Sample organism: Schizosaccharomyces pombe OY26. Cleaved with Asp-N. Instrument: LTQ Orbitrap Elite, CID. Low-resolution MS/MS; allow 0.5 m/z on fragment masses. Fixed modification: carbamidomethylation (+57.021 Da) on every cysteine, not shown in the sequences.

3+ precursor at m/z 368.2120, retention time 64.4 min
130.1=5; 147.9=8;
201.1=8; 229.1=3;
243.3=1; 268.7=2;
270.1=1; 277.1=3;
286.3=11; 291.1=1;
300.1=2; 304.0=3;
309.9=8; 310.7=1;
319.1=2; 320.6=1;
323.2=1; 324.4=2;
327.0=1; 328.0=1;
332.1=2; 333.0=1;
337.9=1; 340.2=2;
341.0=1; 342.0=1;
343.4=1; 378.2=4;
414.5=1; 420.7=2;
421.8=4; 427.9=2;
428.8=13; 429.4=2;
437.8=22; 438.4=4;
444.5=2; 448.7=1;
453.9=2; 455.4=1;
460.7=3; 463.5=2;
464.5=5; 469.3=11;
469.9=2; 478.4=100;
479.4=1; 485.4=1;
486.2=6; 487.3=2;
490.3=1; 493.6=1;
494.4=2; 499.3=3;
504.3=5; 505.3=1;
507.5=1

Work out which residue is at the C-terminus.
Glutamate (E).

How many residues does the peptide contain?
9 amino acid residues.

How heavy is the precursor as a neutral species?
Multiplying (m/z − 1.00728) by 3 gives a neutral mass of 1101.614 Da.

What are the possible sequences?
DLRTLRSLE (0.99)

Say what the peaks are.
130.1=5 y1-H2O; 147.9=8 y1;
201.1=8 a2; 229.1=3 b2;
243.3=1 ?; 268.7=2 ?;
270.1=1 ?; 277.1=3 ?;
286.3=11 y7-H2O³⁺; 291.1=1 ?;
300.1=2 ?; 304.0=3 ?;
309.9=8 ?; 310.7=1 ?;
319.1=2 ?; 320.6=1 ?;
323.2=1 ?; 324.4=2 ?;
327.0=1 ?; 328.0=1 ?;
332.1=2 ?; 333.0=1 ?;
337.9=1 ?; 340.2=2 ?;
341.0=1 ?; 342.0=1 ?;
343.4=1 ?; 378.2=4 b6²⁺;
414.5=1 ?; 420.7=2 ?;
421.8=4 b7²⁺; 427.9=2 ?;
428.8=13 y7-H2O²⁺; 429.4=2 ?;
437.8=22 y7²⁺; 438.4=4 ?;
444.5=2 ?; 448.7=1 ?;
453.9=2 ?; 455.4=1 ?;
460.7=3 ?; 463.5=2 ?;
464.5=5 ?; 469.3=11 b8-H2O²⁺;
469.9=2 ?; 478.4=100 b8²⁺;
479.4=1 ?; 485.4=1 ?;
486.2=6 ?; 487.3=2 ?;
490.3=1 ?; 493.6=1 ?;
494.4=2 ?; 499.3=3 ?;
504.3=5 y4; 505.3=1 y4 isotope;
507.5=1 ?

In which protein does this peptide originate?
Sporulation-specific protein 15 (spo15, Q10411), residues 1644 to 1652.